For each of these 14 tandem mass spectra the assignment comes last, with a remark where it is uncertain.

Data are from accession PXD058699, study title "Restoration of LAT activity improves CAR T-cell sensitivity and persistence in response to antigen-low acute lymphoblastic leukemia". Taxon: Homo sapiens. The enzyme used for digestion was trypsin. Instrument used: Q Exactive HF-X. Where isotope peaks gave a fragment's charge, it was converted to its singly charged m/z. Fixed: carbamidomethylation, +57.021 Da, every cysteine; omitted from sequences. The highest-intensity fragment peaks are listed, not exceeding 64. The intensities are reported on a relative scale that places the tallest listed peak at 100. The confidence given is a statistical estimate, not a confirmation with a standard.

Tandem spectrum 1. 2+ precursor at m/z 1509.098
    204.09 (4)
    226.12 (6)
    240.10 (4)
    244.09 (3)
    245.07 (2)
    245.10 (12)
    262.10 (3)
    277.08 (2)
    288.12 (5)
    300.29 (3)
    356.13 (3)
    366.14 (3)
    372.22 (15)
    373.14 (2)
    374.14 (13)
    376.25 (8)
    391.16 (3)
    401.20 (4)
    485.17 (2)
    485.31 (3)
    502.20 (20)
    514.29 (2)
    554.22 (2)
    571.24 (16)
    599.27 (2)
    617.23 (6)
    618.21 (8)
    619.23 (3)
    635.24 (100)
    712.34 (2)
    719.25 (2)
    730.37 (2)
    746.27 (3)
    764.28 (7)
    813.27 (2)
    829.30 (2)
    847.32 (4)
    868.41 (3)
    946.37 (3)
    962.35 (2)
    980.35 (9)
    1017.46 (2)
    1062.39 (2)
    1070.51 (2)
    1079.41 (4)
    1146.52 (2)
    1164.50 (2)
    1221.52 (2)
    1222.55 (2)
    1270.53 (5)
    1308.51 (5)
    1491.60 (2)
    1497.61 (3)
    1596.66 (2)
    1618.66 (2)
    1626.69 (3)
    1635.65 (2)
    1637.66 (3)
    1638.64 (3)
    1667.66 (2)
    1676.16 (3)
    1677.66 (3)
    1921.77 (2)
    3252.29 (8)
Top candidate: TGEILSESSMENDDEATEVTDEPM[Oxidation]EQD - 90%
Peak assignments: 635.24 [y5], 502.20 [internal PM[Oxidation]EQ], 571.24 [y5-CH4SO], 374.14 [internal EPM[Oxidation]], 980.35 [y8], 618.21 [y5-NH3], 764.28 [y6], 617.23 [y5-H2O], 288.12 [b3], 401.20 [b4], 1079.41 [y9], 356.13 [internal EPM[Oxidation]-H2O], 262.10 [y2], 244.09 [y2-H2O], 1637.66 [b15], 746.27 [y6-H2O], 712.34 [b7-H2O], 1164.50 [b11], 730.37 [b7], 514.29 [b5], 1062.39 [y9-NH3], 277.08 [internal M[Oxidation]E], 1921.77 [b18-NH3], 1017.46 [b10-H2O], 1491.60 [b14-NH3], 373.14 [y3-H2O], 962.35 [y8-H2O]

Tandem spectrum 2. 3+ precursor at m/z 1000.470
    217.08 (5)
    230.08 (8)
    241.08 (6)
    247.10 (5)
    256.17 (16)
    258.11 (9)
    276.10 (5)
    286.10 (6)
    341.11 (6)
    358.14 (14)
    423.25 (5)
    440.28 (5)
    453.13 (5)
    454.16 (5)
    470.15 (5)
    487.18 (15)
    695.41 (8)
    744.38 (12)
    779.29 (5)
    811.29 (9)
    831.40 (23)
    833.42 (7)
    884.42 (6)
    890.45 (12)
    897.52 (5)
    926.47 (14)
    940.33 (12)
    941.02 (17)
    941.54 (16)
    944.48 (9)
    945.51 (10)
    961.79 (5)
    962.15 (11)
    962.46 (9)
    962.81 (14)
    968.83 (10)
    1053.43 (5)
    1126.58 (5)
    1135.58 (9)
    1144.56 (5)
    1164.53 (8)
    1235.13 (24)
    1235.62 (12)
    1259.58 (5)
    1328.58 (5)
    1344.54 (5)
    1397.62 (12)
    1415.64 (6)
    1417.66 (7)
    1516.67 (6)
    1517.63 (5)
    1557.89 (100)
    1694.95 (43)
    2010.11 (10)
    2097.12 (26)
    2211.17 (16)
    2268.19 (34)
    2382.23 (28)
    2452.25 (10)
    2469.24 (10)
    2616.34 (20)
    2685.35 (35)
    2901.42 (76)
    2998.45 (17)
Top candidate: SES[Phospho]FSNGNSESVHPALQRPAEPQVPVR - 80%; else S[Phospho]ESFSNGNSESVHPALQRPAEPQVPVR - 15%
The peaks do not settle the modification site.
Peak assignments, assuming the first: 1557.89 [y14], 1694.95 [y15], 2685.35 [y25-H3PO4], 2268.19 [y21], 2382.23 [y22], 2097.12 [y19], 1235.13 [y23(2+)], 2616.34 [y24], 941.02 [y17(2+)], 2211.17 [y20], 2452.25 [y23-NH3], 2469.24 [y23], 2010.11 [y18], 695.41 [y6], 286.10 [b3-H3PO4], 1344.54 [b13-H3PO4], 897.52 [y16(2+)], 217.08 [b2]

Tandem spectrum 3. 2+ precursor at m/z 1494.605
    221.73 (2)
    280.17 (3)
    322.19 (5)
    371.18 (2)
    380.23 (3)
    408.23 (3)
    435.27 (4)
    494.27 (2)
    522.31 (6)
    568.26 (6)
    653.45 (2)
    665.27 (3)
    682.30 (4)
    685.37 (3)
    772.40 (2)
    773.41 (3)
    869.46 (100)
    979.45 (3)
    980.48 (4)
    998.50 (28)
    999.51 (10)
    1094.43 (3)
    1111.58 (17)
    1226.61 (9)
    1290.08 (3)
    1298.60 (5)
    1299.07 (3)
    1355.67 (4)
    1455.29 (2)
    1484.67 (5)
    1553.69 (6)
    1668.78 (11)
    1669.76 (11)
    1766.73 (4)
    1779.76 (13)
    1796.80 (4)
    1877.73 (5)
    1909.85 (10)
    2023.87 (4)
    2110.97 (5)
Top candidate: AGS[Phospho]PLCNSNLQDS[Phospho]EEDIEPSYSLFR - 98%
Peak assignments: 869.46 [y7], 998.50 [y8], 1111.58 [y9], 1909.85 [y16-H3PO4], 1226.61 [y10], 522.31 [y4], 568.26 [b6-H3PO4], 1553.69 [y13-H3PO4], 1877.73 [y15-NH3], 322.19 [y2], 1484.67 [y12], 2110.97 [y18-H3PO4], 980.48 [y8-H2O], 435.27 [y3], 1355.67 [y11], 1796.80 [y15-H3PO4], 1766.73 [y14], 682.30 [b7-H3PO4], 408.23 [b5-H3PO4], 685.37 [y5], 1094.43 [b10], 371.18 [internal PLC], 772.40 [y6]

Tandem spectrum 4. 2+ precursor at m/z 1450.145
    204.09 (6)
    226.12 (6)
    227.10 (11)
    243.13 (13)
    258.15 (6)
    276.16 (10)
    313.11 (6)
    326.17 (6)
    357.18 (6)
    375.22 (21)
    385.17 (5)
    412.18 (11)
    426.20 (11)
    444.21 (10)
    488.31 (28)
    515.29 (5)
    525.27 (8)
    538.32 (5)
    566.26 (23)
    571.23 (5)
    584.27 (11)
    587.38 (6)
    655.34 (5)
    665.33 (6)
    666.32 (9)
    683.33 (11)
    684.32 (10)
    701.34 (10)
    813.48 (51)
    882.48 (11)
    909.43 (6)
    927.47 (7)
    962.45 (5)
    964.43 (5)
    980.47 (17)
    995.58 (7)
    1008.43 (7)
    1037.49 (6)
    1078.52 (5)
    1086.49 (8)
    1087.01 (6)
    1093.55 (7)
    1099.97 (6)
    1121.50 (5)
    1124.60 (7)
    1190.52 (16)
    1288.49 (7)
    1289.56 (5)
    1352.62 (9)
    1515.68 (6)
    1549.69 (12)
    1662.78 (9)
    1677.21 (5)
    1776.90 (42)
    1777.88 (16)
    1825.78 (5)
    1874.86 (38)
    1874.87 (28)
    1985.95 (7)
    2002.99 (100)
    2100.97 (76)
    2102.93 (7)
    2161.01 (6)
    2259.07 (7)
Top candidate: LENSVSAPEPDIS[Phospho]EEELS[Phospho]PEVIVEK - 99%
Peak assignments: 2100.97 [y18-H3PO4], 813.48 [y7], 1874.87 [y16-H3PO4], 488.31 [y4], 375.22 [y3], 980.47 [y8], 243.13 [b2], 1549.69 [y13-H3PO4], 426.20 [b4-H2O], 882.48 [y8-H3PO4], 227.10 [internal PE], 683.33 [b7-H2O], 684.32 [b7-NH3], 276.16 [y2], 444.21 [b4], 701.34 [b7], 1662.78 [y14-H3PO4], 525.27 [b5-H2O], 1086.49 [y19-H3PO4(2+)], 1093.55 [y9], 995.58 [y9-H3PO4], 357.18 [b3], 326.17 [internal PDI], 587.38 [y5], 909.43 [b9-H2O], 258.15 [y2-H2O], 1099.97 [y18(2+)], 385.17 [internal SAPE], 1121.50 [b11-H2O], 962.45 [y8-H2O], 538.32 [internal PEVIV]

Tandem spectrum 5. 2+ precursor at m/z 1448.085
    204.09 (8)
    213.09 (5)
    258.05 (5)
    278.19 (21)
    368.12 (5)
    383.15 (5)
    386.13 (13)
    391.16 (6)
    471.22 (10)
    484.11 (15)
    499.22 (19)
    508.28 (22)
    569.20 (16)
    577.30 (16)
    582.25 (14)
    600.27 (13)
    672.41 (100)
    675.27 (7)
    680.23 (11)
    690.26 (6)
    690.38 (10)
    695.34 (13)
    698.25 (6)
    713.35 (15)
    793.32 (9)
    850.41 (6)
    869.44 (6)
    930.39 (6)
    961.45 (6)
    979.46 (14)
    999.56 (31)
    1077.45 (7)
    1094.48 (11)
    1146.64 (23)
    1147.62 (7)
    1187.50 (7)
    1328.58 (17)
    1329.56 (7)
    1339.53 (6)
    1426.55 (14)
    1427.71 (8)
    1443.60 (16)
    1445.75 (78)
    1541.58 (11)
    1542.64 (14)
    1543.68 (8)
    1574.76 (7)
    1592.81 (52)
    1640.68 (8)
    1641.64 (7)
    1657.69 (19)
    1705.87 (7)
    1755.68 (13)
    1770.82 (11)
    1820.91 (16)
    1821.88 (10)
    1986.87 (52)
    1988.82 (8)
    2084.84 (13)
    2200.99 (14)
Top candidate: SNS[Phospho]DITISELDVDSFDECIS[Phospho]PTYK - 55%; else S[Phospho]NSDITISELDVDSFDECIS[Phospho]PTYK - 40%
The peaks do not settle the modification site.
Peak assignments, assuming the first: 1986.87 [y17-H3PO4], 508.28 [y4], 499.22 [b5-H3PO4], 1657.69 [y14-H3PO4], 1328.58 [y11-H3PO4], 577.30 [y5-H3PO4], 1443.60 [y12-H3PO4], 484.11 [b4], 713.35 [b7-H3PO4], 1426.55 [y11], 979.46 [y8-H3PO4], 2200.99 [y19-H3PO4], 600.27 [b6-H3PO4], 386.13 [b4-H3PO4], 1755.68 [y14], 2084.84 [y17], 1094.48 [y9-H3PO4], 1770.82 [y15-H3PO4], 680.23 [b6-H2O], 1541.58 [y12], 690.38 [y6-H3PO4], 793.32 [b7-H2O], 1640.68 [y13], 1077.45 [y8], 675.27 [y5], 850.41 [y7-H3PO4], 1339.53 [y10], 930.39 [y7-H2O], 698.25 [b6]

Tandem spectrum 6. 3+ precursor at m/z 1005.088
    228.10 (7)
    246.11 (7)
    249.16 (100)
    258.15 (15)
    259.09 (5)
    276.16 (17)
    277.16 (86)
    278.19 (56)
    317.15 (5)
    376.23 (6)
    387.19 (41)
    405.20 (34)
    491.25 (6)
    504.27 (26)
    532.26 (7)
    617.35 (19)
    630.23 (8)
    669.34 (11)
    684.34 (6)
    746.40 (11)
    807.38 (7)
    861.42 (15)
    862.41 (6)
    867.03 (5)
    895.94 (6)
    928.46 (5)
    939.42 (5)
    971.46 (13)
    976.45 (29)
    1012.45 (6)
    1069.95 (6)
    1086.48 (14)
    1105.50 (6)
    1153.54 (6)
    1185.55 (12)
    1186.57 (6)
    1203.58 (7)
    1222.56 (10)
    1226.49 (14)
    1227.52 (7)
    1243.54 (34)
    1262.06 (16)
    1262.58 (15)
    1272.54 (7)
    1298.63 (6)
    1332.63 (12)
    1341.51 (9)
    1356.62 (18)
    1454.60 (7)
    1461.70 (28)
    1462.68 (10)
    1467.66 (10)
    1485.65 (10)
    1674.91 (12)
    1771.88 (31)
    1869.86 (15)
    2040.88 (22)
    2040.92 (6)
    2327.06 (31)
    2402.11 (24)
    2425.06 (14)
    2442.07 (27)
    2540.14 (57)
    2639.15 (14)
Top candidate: YLVDGTKPNAGSEEIS[Phospho]S[Phospho]EDDELVEEK - 99%
Peak assignments: 249.16 [a2], 277.16 [b2], 387.19 [y3-H2O], 405.20 [y3], 976.45 [y8], 1461.70 [b14], 504.27 [y4], 617.35 [y5], 276.16 [y2], 258.15 [y2-H2O], 861.42 [y7], 2425.06 [y22-H3PO4], 2639.15 [y24-H3PO4], 746.40 [y6], 1341.51 [y11-H3PO4], 1454.60 [y12-H3PO4], 491.25 [b4], 1105.50 [y9], 1069.95 [y19-H3PO4(2+)], 376.23 [b3], 259.09 [internal EE]

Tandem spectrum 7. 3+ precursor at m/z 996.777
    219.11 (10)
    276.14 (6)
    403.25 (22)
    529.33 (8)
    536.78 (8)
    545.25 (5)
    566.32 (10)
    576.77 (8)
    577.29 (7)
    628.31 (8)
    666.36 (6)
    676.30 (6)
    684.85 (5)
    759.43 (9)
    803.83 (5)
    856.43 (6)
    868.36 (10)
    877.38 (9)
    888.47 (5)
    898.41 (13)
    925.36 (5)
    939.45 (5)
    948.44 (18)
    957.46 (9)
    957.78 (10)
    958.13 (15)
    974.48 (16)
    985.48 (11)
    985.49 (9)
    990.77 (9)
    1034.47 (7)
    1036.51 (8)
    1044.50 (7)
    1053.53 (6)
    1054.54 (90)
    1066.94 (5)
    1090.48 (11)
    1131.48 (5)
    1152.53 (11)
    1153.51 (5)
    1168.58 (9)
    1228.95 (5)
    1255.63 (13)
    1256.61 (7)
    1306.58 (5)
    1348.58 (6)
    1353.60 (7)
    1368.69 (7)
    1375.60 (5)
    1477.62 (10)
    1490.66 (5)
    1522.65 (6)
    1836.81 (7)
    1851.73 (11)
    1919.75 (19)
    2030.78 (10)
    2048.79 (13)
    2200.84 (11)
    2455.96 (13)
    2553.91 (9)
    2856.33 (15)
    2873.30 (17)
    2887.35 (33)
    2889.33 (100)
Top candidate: TTST[Phospho]PDCTPTYTDVISETLCSM[Oxidation]KKR - 20%; else T[Phospho]TSTPDCTPTYTDVISETLCSM[Oxidation]KKR - 15%; else TT[Phospho]STPDCTPTYTDVISETLCSM[Oxidation]KKR - 5%; else TTS[Phospho]TPDCTPTYTDVISETLCSM[Oxidation]KKR - 5%; else none of these - 55%
The peaks do not settle the modification site.
Peak assignments, assuming the first: 974.48 [y16(2+)], 1255.63 [y10], 990.77 [precursor-H2O(3+)], 1168.58 [y9], 628.31 [y10(2+)], 1368.69 [y11], 1522.65 [b14-H3PO4], 684.85 [y11(2+)]

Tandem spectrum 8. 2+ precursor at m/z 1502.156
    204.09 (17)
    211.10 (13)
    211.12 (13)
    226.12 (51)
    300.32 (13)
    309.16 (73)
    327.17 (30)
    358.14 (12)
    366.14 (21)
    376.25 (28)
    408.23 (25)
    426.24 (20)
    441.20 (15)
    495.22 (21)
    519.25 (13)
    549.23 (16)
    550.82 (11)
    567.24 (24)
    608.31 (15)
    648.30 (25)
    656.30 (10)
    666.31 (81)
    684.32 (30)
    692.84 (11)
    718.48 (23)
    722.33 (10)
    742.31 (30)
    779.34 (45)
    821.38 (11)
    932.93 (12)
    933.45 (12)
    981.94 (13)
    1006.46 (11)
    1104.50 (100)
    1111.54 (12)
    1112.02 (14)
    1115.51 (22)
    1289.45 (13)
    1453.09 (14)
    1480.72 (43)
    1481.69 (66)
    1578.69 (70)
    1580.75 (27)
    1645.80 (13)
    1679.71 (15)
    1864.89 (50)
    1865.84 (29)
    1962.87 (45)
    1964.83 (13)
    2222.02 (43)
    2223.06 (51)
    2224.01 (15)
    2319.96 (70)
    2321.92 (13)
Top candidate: EEPQTVPEMPGETPPLS[Phospho]PIDMESQER - 90%
Peak assignments: 1104.50 [y9], 666.31 [b6-H2O], 309.16 [internal PQT-H2O], 1578.69 [y13], 2319.96 [y20], 226.12 [internal PQ], 1864.89 [y17-H3PO4], 1962.87 [y17], 779.34 [y6], 1480.72 [y13-H3PO4], 2222.02 [y20-H3PO4], 684.32 [b6], 327.17 [internal PQT], 648.30 [y5], 567.24 [b5-H2O], 426.24 [internal PQTV], 1679.71 [y14], 981.94 [y17(2+)], 519.25 [y4], 358.14 [internal PEM], 932.93 [y17-H3PO4(2+)]

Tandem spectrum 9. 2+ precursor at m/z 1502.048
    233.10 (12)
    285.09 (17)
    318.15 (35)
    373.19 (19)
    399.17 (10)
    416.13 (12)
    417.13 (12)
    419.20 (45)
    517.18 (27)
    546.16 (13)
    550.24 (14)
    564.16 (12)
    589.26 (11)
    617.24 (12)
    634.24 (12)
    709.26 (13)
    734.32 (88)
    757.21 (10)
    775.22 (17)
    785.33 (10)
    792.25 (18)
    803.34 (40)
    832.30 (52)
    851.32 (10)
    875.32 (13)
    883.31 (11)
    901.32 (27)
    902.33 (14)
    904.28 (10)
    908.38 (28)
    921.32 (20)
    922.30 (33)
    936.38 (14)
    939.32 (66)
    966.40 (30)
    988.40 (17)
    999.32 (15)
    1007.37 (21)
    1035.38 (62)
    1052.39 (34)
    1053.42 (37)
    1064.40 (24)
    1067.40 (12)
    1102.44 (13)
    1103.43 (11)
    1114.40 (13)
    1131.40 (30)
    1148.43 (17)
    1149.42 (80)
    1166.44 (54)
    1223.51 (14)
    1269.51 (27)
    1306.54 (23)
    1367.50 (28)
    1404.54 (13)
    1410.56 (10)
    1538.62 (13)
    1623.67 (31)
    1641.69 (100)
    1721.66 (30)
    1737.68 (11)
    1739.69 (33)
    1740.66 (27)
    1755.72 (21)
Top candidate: DDGEM[Oxidation]GGNFLNPFQSESYS[Phospho]PSMTMS[Phospho]V - 90%
Peak assignments: 734.32 [y7-H3PO4], 1149.42 [b11-NH3], 939.32 [b9], 1035.38 [b10-NH3], 1166.44 [b11], 832.30 [y7], 419.20 [y4-H3PO4], 318.15 [y3-H3PO4], 1052.39 [b10], 1739.69 [y15-H3PO4], 922.30 [b9-NH3], 1367.50 [y12-H3PO4], 517.18 [y4], 901.32 [y8-H3PO4], 1064.40 [y9-H3PO4], 921.32 [b9-H2O], 373.19 [internal PFQ], 792.25 [b8], 988.40 [b10-CH4SO], 285.09 [y2], 775.22 [b8-NH3], 1148.43 [b11-H2O], 550.24 [y5-H3PO4], 875.32 [b9-CH4SO], 1538.62 [b14], 1102.44 [b11-CH4SO], 546.16 [b5-H2O], 417.13 [b4], 564.16 [b5], 233.10 [internal MT], 416.13 [y3], 589.26 [internal PFQSE], 1737.68 [b16-NH3], 1410.56 [b13]

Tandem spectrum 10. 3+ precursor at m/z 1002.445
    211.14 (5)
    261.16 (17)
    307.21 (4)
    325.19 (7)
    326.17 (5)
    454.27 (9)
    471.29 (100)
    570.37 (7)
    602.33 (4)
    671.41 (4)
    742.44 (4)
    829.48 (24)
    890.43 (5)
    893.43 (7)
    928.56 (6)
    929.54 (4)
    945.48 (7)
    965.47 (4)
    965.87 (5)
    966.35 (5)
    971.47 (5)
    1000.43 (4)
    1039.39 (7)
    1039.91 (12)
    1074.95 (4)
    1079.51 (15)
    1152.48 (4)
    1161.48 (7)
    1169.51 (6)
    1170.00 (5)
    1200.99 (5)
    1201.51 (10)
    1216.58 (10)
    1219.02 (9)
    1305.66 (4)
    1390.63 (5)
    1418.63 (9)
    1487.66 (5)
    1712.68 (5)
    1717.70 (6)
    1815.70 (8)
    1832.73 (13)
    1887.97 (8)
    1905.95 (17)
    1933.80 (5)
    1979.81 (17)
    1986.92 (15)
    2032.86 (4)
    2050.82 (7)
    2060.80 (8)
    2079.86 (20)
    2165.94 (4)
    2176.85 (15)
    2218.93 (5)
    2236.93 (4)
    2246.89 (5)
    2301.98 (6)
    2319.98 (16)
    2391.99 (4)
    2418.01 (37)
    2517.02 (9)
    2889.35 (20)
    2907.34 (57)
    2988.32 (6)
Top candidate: KPVNYSQFDHSDS[Phospho]DDDFVSATVPLNK - 95%; else KPVNYSQFDHS[Phospho]DSDDDFVSATVPLNK - 5%
The peaks do not settle the modification site.
Peak assignments, assuming the first: 471.29 [y4], 829.48 [y8], 261.16 [y2], 1979.81 [b17-H3PO4], 1079.51 [b9], 2176.85 [b18], 1832.73 [b16-H3PO4], 1216.58 [b10], 2517.02 [b22-H2O], 454.27 [y4-NH3], 1219.02 [b22-H3PO4(2+)], 1418.63 [b12], 1815.70 [b15], 325.19 [internal PLN], 1039.39 [b17(2+)], 570.37 [y5], 928.56 [y9], 1717.70 [b15-H3PO4], 1169.51 [b21-H3PO4(2+)], 211.14 [internal PL], 1487.66 [b13-H3PO4], 965.87 [b16(2+)], 2246.89 [b19-NH3], 307.21 [b3-H2O], 742.44 [y7], 1305.66 [y12], 2165.94 [b19-H3PO4], 2236.93 [b20-H3PO4], 671.41 [y6], 602.33 [b5]

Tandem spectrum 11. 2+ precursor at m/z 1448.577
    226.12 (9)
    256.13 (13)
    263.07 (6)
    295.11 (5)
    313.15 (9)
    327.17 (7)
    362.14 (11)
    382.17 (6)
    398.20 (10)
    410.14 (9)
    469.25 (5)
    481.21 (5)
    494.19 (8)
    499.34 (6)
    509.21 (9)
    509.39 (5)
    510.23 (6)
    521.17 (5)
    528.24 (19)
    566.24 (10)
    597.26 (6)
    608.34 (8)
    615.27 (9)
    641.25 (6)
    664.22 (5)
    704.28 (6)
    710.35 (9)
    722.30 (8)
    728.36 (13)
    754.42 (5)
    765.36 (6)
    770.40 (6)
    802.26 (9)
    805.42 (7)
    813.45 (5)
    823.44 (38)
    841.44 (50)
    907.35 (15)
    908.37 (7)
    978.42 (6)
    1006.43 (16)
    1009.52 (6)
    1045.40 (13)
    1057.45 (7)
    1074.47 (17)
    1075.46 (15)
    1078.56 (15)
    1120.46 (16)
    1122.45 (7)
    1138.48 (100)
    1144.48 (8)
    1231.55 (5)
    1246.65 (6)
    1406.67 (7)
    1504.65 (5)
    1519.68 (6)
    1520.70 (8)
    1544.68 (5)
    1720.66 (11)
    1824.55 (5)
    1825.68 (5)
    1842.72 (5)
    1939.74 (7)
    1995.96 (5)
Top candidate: LLSPAGSSGAPAS[Phospho]PACSS[Phospho]PPSSEFM[Oxidation]DVN - 80%; else LLSPAGSSGAPAS[Phospho]PACS[Phospho]SPPSSEFM[Oxidation]DVN - 10%
The peaks do not settle the modification site.
Peak assignments, assuming the first: 1138.48 [y10], 841.44 [b10], 823.44 [b10-H2O], 1074.47 [y10-CH4SO], 1120.46 [y10-H2O], 1078.56 [b13-H3PO4], 256.13 [internal SPA], 362.14 [internal M[Oxidation]DV], 410.14 [internal FM[Oxidation]D], 226.12 [internal PAG], 509.21 [internal FM[Oxidation]DV], 313.15 [internal SPAG], 608.34 [b7-H2O], 494.19 [y4], 1406.67 [b16-H3PO4], 770.40 [b9], 641.25 [y5], 1246.65 [b15-H3PO4], 1009.52 [b12], 813.45 [a10], 664.22 [internal PAS[Phospho]PAC], 1504.65 [b16]

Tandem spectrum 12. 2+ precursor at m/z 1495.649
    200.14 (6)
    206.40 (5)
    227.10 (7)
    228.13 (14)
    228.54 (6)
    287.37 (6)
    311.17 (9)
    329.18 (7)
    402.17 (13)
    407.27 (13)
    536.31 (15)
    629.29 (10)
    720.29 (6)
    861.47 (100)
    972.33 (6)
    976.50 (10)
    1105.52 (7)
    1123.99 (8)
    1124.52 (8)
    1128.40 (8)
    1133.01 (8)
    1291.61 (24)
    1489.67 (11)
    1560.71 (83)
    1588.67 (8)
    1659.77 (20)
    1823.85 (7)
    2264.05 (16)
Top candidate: NLTANDPSQEYVAS[Phospho]EGEEDPEVEFLK - 90%
Peak assignments: 861.47 [y7], 1560.71 [y14-H3PO4], 1291.61 [y11], 1659.77 [y15-H3PO4], 2264.05 [y20-H3PO4], 536.31 [y4], 228.13 [b2], 402.17 [internal TAND], 407.27 [y3], 1489.67 [y13-H3PO4], 629.29 [b6], 976.50 [y8], 311.17 [b3-H2O], 1123.99 [y19-H2O(2+)], 329.18 [b3], 227.10 [internal PE], 1105.52 [y9], 200.14 [a2]

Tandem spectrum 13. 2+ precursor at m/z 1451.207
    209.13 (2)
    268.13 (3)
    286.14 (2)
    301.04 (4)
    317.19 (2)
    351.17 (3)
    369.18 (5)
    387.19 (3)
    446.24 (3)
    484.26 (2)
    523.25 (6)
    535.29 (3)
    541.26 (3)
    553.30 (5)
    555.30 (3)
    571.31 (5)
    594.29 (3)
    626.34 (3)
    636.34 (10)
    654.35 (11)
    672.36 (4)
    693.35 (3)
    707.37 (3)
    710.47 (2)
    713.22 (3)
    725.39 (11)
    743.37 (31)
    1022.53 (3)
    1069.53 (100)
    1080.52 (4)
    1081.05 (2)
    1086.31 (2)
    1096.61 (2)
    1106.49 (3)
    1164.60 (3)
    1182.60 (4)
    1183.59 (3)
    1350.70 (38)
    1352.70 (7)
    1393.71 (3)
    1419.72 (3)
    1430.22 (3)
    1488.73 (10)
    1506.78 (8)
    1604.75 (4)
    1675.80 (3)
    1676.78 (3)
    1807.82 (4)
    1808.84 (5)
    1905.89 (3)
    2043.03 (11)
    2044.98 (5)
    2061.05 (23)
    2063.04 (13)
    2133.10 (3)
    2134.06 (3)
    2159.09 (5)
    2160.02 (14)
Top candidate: TAPTSTIAPGVVMASS[Phospho]PALPTQPAEEAAR - 85%; else none of these - 15%
Peak assignments: 1069.53 [y10], 1350.70 [y13], 743.37 [y7], 2061.05 [b22-H3PO4], 654.35 [b7-H2O], 725.39 [b8-H2O], 1506.78 [y15-H3PO4], 2159.09 [b22], 571.31 [internal PTSTIA], 2044.98 [y20-NH3], 1182.60 [y11], 1604.75 [y15], 672.36 [b7], 555.30 [internal PGVVMA], 541.26 [b6-H2O], 1675.80 [y16], 268.13 [internal PTS-H2O], 1164.60 [y11-H2O], 1905.89 [y18], 1419.72 [y14-H3PO4], 446.24 [y4], 387.19 [internal PTST], 317.19 [y3], 286.14 [internal PTS], 484.26 [internal PGVVM]

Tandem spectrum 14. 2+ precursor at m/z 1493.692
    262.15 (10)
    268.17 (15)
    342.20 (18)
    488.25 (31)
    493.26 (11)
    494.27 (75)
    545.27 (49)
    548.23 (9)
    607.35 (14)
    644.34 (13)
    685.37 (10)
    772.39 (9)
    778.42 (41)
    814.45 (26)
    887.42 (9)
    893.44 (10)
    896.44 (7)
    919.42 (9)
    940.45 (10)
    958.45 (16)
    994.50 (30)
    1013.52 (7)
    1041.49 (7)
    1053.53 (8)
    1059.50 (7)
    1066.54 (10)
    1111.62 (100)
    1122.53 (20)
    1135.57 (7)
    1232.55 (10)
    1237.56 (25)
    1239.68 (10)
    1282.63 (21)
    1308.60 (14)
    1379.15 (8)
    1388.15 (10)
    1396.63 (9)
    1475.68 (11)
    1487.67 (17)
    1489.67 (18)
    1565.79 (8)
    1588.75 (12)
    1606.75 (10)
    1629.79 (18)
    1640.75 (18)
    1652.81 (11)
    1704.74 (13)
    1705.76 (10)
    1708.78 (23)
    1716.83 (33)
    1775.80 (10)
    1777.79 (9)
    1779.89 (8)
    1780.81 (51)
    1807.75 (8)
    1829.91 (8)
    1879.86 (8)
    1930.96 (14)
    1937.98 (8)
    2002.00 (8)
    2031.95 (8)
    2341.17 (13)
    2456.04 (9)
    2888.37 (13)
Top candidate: S[Phospho]YVSEPELATLSGDM[Oxidation]AQPSLGLVGPESR - 75%; else SYVS[Phospho]EPELATLSGDM[Oxidation]AQPSLGLVGPESR - 10%
The peaks do not settle the modification site.
Peak assignments, assuming the first: 1111.62 [y11], 545.27 [y5], 1716.83 [y17], 488.25 [y4], 814.45 [y8], 1629.79 [y16], 958.45 [b9-H3PO4], 1930.96 [y19], 644.34 [y6], 2341.17 [y23], 262.15 [y2], 1239.68 [y12], 548.23 [b5-H3PO4], 887.42 [b8-H3PO4], 1777.79 [b17-H3PO4], 1565.79 [y16-CH4SO], 1829.91 [y18], 2002.00 [y20], 1059.50 [b10-H3PO4]